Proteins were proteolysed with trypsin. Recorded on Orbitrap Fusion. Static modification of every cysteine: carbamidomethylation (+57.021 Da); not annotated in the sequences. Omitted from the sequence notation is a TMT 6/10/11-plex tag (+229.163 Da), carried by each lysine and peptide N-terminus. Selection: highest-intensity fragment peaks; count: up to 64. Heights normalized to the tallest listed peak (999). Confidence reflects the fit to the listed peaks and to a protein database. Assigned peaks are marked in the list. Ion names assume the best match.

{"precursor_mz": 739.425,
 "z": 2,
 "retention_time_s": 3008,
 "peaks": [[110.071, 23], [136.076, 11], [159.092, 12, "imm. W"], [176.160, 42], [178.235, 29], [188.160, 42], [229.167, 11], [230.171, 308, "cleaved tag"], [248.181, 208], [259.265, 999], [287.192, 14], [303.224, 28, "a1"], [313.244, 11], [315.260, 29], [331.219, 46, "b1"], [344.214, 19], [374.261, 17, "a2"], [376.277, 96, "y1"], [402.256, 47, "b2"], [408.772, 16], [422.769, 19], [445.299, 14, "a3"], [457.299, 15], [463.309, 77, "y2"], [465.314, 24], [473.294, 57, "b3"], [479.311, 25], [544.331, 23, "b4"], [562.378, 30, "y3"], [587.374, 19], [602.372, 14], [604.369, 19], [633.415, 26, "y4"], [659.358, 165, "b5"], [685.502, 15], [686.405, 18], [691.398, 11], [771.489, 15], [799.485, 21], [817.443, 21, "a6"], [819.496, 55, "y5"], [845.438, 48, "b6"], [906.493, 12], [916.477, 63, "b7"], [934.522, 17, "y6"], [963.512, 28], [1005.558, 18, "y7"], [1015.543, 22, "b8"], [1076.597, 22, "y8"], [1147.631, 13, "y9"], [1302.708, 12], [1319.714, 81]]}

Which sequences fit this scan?
#1 TAAADWAVSK 99%

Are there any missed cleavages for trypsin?
No missed sites.